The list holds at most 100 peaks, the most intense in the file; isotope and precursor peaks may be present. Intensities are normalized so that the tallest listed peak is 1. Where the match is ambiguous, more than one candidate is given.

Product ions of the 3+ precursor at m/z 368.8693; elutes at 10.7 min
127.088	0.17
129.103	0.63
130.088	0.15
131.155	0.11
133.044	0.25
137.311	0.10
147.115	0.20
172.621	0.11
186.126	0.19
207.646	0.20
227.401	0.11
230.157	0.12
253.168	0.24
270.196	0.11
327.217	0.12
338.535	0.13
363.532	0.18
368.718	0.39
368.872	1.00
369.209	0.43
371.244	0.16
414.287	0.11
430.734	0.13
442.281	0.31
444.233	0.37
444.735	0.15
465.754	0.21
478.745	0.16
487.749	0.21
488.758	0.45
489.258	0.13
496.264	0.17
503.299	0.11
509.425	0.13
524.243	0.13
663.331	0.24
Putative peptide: LRTAC[Carbamidomethyl]ERAK
Conf.: almost certain
Could also be: none in contention
Modifications: carbamidomethylation on C5 | Chemical formula: C44H81N17O14S | Calculated monoisotopic mass: 1103.5870 Da | Matched intensity: 64% | Backbone bonds with an ion: 7 of 8 | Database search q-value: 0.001 | Neutral mass: 1103.586 Da
Ions assigned: {"127.09": "b(2)-NH3(2+)", "129.10": "y(1)-H2O", "130.09": "y(1)-NH3", "133.04": "immonium C(cam)", "147.12": "y(1)", "186.13": "b(3)(2+)", "253.17": "b(2)-NH3", "270.20": "b(2)", "368.87": "p(3+)", "369.21": "p(3+) M+1", "371.24": "b(3)", "414.29": "a(4)", "442.28": "b(4)", "444.23": "b(7)(2+)", "444.74": "b(7)(2+) M+1", "487.75": "y(8)-NH3(2+)", "496.26": "y(8)(2+)", "503.30": "y(4)", "663.33": "y(5)"}

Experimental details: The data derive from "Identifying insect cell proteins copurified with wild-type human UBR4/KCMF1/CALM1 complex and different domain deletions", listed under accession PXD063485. The sample derives from Trichoplusia ni. Experimental condition: strain: High Five cells; material: purified recombinant human UBR4/KCMF1/CALM1 complex with copurified insect proteins; extract: HisTrap affinity and size-exclusion purification. Protease for the digest: trypsin. Peptides were fragmented with HCD and the spectra were recorded on Orbitrap Exploris 480.